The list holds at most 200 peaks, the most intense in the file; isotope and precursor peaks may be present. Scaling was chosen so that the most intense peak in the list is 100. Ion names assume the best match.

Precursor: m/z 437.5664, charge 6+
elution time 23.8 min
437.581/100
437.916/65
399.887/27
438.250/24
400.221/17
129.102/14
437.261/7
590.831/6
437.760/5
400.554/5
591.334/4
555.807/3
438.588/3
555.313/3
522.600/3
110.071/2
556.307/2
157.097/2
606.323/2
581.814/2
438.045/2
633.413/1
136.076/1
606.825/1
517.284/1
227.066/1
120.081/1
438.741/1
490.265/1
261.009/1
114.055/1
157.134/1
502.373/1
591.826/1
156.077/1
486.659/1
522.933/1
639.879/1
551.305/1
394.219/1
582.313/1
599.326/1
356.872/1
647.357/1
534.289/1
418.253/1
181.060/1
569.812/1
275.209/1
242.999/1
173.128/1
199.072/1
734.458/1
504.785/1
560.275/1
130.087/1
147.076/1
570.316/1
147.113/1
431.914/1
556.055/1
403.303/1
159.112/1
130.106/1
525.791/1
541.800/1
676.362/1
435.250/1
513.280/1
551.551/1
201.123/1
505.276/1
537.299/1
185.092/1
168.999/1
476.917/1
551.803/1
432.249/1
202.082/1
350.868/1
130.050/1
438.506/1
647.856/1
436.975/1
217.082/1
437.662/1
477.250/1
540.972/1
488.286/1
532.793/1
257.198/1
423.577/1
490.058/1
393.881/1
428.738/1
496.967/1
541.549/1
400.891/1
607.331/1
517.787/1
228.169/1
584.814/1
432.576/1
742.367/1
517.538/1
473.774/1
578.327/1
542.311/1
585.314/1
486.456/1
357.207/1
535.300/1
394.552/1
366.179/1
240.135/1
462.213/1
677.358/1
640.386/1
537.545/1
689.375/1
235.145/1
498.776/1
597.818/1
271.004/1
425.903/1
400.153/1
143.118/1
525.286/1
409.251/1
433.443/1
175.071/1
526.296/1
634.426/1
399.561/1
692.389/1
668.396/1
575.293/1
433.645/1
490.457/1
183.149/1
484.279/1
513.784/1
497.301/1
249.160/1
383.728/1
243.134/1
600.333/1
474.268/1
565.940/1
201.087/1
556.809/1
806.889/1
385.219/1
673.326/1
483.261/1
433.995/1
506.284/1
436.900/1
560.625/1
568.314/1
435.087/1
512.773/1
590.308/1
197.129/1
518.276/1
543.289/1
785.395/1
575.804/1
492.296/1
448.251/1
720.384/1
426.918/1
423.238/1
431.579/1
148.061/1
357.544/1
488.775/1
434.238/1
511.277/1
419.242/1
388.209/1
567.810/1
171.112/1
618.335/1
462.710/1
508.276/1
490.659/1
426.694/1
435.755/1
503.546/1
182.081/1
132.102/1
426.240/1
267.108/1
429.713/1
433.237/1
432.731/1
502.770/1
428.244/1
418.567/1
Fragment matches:
y1: 147.113
y2: 275.209
y3: 403.303
y4: 502.373
y5: 633.413
y6: 734.458
y7²⁺: 418.253
y10²⁺: 569.812
y18³⁺: 689.375
b2: 157.097
b15²⁺: 785.395
y1-NH3: 130.087
y2-H2O: 257.198
y7-H2O²⁺: 409.251
y8-H2O²⁺: 473.774
y8-NH3²⁺: 474.268
y9-H2O²⁺: 517.284
a2: 129.102
a2 isotope: 130.106
y9-H2O²⁺ isotope: 517.787
y10²⁺ isotope: 570.316
Top hit: GVEDGPDTKRAKLDSSETTMVKKK (90%)
Calculated mass: 2619.3538 Da
Mass error: +0.4 ppm
Bond coverage: 11 of 23
Organism: Homo sapiens
Precursor neutral mass: 2619.355 Da

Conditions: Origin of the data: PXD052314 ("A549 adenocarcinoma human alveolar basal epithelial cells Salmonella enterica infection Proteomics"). Species listed for the study: Escherichia coli and Homo sapiens. Conditions of this sample: strain: A549; material: cells. The samples were not digested with a protease. The spectra come from Orbitrap Exploris 480, and fragmentation was by HCD.